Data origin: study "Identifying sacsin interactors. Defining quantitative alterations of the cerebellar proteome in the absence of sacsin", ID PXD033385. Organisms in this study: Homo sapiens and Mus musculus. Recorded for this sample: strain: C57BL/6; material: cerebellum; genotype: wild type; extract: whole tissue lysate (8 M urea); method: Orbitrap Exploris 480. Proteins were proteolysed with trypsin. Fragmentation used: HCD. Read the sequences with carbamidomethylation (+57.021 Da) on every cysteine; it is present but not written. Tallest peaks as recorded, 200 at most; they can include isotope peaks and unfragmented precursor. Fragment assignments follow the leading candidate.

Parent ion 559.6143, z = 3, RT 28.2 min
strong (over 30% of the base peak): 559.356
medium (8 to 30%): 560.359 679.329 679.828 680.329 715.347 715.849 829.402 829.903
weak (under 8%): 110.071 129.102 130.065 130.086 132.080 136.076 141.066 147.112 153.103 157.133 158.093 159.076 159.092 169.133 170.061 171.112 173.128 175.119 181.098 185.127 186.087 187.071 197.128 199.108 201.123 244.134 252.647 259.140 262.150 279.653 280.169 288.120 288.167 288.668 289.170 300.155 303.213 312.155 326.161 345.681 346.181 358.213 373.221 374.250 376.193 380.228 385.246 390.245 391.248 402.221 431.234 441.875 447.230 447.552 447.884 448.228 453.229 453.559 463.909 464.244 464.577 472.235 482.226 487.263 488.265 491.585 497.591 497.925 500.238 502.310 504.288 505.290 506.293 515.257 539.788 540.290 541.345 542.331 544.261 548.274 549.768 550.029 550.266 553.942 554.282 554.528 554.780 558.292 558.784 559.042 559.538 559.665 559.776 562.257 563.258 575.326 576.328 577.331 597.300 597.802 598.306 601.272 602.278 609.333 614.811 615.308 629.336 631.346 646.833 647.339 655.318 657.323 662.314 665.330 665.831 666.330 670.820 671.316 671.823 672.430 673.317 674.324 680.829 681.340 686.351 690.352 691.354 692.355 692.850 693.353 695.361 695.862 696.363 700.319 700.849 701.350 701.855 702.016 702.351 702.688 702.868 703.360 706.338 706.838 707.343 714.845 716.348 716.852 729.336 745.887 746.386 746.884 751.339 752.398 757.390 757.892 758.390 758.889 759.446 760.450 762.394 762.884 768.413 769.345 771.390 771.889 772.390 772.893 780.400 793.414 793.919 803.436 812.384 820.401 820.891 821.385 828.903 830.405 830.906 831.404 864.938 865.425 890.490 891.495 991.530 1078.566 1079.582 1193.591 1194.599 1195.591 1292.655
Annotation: 129.10 is y1-H2O, 130.09 is y1-NH3, 147.11 is y1, 159.08 is a2, 187.07 is b2, 280.17 is y5²⁺, 288.12 is b3, 303.21 is y2, 374.25 is y3, 380.23 is y7²⁺, 463.91 is y13³⁺, 464.24 is y13³⁺ M+1, 464.58 is y13³⁺ M+2, 487.26 is y9-H2O²⁺, 497.59 is y14³⁺, 497.93 is y14³⁺ M+1, 502.31 is y4, 539.79 is y10²⁺, 540.29 is y10²⁺ M+1, 553.94 is precursor-NH3³⁺, 597.30 is y11²⁺, 597.80 is y11²⁺ M+1, 598.31 is y11²⁺ M+2, 646.83 is y12²⁺, 647.34 is y12²⁺ M+1, 686.35 is y13-H2O²⁺, 695.36 is y13²⁺, 695.86 is y13²⁺ M+1, 696.36 is y13²⁺ M+2, 745.89 is y14²⁺, 746.39 is y14²⁺ M+1, 746.88 is y14²⁺ M+2, 759.45 is y7, 760.45 is y7 M+1, 890.49 is y8, 891.50 is y8 M+1, 991.53 is y9, 1078.57 is y10, 1193.59 is y11, 1194.60 is y11 M+1, 1292.66 is y12
Shortlist:
1) GETPVN[+0.9840]STMSIGQARK (0.99)
Theoretical neutral mass: 1675.8199 Da; Explained intensity: 14%; Cleavages seen: 13 of 15; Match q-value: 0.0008; Source protein: Guanine nucleotide-binding protein G(I)/G(S)/G(O) subunit gamma-3 (GNG3, P63215); Location: 3-18; Protein's organism: Homo sapiens